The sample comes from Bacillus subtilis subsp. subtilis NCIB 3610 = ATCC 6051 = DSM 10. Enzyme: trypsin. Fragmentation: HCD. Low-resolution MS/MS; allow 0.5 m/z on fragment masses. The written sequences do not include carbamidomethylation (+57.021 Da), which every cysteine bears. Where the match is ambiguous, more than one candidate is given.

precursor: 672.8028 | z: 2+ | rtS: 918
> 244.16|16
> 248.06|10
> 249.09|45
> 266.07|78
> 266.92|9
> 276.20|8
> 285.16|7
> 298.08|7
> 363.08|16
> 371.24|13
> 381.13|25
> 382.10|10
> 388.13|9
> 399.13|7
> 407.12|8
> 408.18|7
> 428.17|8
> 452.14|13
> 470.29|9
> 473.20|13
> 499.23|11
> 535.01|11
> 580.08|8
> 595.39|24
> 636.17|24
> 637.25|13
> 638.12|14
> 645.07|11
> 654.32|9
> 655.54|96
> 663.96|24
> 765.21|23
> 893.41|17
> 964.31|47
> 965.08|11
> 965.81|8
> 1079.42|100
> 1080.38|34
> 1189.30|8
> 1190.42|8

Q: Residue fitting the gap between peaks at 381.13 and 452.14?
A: A gap of 71.01 fits alanine (A), residue mass 71.04.

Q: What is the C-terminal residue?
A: Arginine, i.e. R.

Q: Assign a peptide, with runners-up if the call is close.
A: HQDAQETQMTR
Estimated probability: 99%
Close rivals: none

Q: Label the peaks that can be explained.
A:
m/z 276.20: y2 +TR
m/z 407.12: y3 +M
m/z 636.17: y5 +TQ
m/z 765.21: y6 +E
m/z 893.41: y7 +Q
m/z 964.31: y8 +A
m/z 1079.42: y9 +D
m/z 266.07: b2 +HQ
m/z 381.13: b3 +D
m/z 452.14: b4 +A
m/z 580.08: b5 +Q
m/z 1189.30: y10-18
m/z 1190.42: y10-17
m/z 595.39: y10-18(2+)
m/z 248.06: b2-18
m/z 249.09: b2-17
m/z 363.08: b3-18
m/z 663.96: p-18(2+)
m/z 637.25: y5+i
m/z 1080.38: y9+i